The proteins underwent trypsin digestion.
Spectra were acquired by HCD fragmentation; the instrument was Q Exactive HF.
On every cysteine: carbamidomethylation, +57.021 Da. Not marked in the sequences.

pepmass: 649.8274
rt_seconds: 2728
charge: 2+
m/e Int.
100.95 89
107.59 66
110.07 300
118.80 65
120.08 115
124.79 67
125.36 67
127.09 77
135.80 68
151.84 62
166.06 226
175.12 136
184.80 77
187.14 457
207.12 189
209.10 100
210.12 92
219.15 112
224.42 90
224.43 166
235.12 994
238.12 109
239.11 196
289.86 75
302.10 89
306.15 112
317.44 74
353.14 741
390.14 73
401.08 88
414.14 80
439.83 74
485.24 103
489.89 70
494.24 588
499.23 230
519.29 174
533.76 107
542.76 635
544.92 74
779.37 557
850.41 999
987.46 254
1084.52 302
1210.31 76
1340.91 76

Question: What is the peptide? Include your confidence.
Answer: TLPHAMESVTGR
How sure: 99%

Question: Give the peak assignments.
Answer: imm H 110.07, y1 175.12, a2 187.14, internal PH-28 207.12, internal HA 209.10, internal PH 235.12, internal PHA 306.15, y9-18^2+ 485.24, y9^2+ 494.24, y5 519.29, y10-18^2+ 533.76, y10^2+ 542.76, y7 779.37, y8 850.41, y9 987.46, y10 1084.52

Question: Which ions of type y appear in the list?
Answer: y1, y5, y7, y8, y9 and y10.